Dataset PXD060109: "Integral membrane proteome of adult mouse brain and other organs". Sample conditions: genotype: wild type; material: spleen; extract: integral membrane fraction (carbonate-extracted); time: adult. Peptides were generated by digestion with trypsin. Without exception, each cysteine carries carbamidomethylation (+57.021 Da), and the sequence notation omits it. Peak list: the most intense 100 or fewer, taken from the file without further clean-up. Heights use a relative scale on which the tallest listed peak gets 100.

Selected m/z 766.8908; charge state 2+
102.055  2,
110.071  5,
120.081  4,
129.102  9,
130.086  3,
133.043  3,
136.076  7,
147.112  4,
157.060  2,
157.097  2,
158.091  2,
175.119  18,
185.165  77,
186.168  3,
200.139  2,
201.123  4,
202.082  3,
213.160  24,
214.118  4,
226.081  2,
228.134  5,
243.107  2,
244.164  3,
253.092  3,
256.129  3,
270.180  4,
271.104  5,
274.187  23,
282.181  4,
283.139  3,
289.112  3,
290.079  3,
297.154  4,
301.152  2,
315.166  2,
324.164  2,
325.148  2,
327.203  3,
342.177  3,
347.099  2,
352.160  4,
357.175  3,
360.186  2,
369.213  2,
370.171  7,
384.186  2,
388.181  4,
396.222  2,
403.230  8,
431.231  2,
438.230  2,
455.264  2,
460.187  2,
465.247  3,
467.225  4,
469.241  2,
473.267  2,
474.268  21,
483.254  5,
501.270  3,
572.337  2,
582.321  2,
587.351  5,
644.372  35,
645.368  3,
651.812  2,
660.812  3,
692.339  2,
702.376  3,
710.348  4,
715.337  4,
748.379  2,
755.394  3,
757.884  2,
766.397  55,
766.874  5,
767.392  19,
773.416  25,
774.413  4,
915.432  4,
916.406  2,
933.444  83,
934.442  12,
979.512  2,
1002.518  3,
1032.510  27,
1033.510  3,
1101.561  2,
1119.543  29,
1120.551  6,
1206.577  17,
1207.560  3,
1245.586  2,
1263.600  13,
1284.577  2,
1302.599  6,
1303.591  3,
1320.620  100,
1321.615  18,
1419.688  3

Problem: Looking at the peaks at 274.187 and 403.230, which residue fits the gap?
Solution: Gap 129.043: glutamate (E), residue mass 129.043.

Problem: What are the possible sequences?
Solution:
1. LVGGSSVCEGIAEVR (confidence 99%)

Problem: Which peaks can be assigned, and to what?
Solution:
175.119: y1
274.187: y2
403.230: y3
474.268: y4
587.351: y5
644.372: y6
773.416: y7
933.444: y8
467.225: y8^2
1032.510: y9
1119.543: y10
1206.577: y11
1263.600: y12
1320.620: y13
660.812: y13^2
1419.688: y14
710.348: y14^2
213.160: b2
270.180: b3
327.203: b4
501.270: b6
158.091: y1-NH3
915.432: y8-H2O
1245.586: y12-H2O
1302.599: y13-H2O
651.812: y13-H2O^2
396.222: b5-H2O
483.254: b6-H2O
582.321: b7-H2O
185.165: a2
757.884: p-H2O^2
129.102: internal VG-CO
157.097: internal VG
202.082: internal GGS
214.118: internal VGG
289.112: internal GGSS
290.079: internal CE
301.152: internal VGGS
347.099: internal CEG
460.187: internal CEGI
102.055: immonium E
133.043: immonium C(cam)
186.168: a2 13C
774.413: y7 13C
934.442: y8 13C
1033.510: y9 13C
1120.551: y10 13C
1321.615: y13 13C